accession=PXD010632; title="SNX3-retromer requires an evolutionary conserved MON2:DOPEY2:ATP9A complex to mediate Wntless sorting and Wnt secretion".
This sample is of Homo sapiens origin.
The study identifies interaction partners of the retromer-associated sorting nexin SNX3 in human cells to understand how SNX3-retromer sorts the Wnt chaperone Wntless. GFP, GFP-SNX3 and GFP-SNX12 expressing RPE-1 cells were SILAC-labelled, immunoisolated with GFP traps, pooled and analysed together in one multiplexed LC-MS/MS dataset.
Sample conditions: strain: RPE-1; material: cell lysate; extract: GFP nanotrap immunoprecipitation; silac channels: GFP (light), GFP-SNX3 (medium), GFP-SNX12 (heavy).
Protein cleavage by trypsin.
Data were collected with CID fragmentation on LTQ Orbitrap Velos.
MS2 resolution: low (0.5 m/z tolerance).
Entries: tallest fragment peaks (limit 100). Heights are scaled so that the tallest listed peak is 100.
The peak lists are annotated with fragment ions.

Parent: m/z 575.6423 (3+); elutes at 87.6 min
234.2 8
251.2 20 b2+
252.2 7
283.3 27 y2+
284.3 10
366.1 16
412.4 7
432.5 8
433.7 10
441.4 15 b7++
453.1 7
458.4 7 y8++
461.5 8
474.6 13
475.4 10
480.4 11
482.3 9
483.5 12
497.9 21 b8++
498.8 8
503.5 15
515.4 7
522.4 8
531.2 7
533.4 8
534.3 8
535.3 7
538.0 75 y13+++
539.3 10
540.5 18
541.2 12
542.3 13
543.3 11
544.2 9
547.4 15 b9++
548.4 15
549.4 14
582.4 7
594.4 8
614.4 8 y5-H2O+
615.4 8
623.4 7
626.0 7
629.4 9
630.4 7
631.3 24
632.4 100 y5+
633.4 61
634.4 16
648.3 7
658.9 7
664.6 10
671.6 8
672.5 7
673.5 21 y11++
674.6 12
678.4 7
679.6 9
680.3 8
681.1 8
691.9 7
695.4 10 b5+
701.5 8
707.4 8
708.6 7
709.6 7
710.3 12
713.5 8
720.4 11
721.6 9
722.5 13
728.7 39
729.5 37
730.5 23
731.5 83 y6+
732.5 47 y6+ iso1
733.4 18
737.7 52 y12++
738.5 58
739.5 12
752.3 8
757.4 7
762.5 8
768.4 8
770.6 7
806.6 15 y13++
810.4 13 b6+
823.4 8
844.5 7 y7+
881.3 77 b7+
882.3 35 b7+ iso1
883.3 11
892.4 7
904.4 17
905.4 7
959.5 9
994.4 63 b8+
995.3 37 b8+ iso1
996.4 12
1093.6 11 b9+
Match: LHEWEDALVAYDK(+4.03)K(+4.03) 0.99
Formula: C79H109[2H]8N19O24
Theoretical neutral mass: 1723.9021 Da
Precursor error: +1.7 ppm
Bonds covered: 9 of 13
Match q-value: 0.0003
Species: Homo sapiens
Residues whose order the peaks leave open: W4-E5, A10-D12